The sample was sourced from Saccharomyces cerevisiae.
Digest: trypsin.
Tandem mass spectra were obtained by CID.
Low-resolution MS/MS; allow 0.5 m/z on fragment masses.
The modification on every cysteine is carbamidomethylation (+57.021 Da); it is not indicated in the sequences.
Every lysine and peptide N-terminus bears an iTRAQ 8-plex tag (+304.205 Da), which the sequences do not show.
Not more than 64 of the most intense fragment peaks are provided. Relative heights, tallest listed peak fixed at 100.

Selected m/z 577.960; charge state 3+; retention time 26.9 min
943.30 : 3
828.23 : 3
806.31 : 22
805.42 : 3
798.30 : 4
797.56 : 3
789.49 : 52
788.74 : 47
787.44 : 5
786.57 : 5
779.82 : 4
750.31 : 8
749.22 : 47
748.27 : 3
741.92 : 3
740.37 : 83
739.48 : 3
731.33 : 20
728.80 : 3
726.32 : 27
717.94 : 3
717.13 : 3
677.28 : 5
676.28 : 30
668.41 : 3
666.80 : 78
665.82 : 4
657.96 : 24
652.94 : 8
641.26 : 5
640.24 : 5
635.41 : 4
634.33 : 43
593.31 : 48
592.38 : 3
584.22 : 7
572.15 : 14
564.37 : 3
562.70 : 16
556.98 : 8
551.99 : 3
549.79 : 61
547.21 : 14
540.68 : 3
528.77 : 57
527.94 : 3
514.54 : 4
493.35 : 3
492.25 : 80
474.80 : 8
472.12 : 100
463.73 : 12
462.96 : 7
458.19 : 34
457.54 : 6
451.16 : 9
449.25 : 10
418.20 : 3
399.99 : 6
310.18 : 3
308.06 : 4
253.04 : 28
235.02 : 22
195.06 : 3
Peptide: LTDDGHLEFFPH 99%
Share of listed intensity explained: 74%
Taxon: Saccharomyces cerevisiae
Observed mass: 1730.858 Da
Cleavage: one end was not made by the enzyme
Assigned peaks: [(253.04, "y2 +PH"), (547.21, "y4 +FF"), (676.28, "y5 +E"), (463.73, "y7++ +HL"), (492.25, "y8++ +G"), (549.79, "y9++ +D"), (418.20, "b1 +L"), (634.33, "b3 +TD"), (749.22, "b4 +D"), (806.31, "b5 +G"), (472.12, "b6++ +H"), (528.77, "b7++ +L"), (593.31, "b8++ +E"), (666.80, "b9++ +F"), (740.37, "b10++ +F"), (788.74, "b11++ +P"), (235.02, "y2-H2O"), (657.96, "y11++ or b9-H2O++"), (731.33, "b4-H2O or b10-H2O++"), (572.15, "prec-H2O+++"), (635.41, "b3 isotope"), (677.28, "y5 isotope"), (750.31, "b4 isotope")]